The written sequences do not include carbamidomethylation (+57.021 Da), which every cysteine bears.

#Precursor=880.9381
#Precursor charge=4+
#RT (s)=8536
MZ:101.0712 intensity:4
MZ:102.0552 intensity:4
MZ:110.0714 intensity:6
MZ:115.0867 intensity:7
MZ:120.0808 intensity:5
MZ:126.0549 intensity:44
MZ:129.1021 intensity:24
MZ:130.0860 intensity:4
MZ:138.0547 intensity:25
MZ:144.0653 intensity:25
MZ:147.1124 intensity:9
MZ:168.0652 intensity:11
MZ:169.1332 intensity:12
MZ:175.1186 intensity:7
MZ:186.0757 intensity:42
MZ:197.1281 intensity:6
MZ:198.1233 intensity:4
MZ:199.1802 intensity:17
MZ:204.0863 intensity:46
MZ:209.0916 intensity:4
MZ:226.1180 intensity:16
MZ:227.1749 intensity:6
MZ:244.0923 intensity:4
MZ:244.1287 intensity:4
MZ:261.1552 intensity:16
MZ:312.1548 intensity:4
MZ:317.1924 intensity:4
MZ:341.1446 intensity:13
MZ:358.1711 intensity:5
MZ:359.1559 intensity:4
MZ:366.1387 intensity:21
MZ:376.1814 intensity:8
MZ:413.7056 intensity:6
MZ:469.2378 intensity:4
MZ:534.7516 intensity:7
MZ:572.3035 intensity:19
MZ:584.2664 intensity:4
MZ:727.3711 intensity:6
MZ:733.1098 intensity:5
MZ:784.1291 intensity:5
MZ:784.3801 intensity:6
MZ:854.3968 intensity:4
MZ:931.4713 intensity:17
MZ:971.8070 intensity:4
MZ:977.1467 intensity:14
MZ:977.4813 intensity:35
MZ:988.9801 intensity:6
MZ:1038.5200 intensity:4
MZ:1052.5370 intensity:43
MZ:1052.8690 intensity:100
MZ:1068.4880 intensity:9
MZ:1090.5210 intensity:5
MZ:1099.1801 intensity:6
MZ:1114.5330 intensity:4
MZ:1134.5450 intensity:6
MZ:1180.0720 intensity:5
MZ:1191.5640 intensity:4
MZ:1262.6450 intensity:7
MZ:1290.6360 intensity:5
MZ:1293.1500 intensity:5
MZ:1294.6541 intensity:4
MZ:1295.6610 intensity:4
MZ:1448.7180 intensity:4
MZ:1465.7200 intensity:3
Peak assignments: none made
Best hit: no confident match

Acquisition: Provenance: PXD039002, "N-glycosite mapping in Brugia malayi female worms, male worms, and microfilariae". The sample is from Brugia malayi. The sample was digested using trypsin. Note that the instrument was Q Exactive.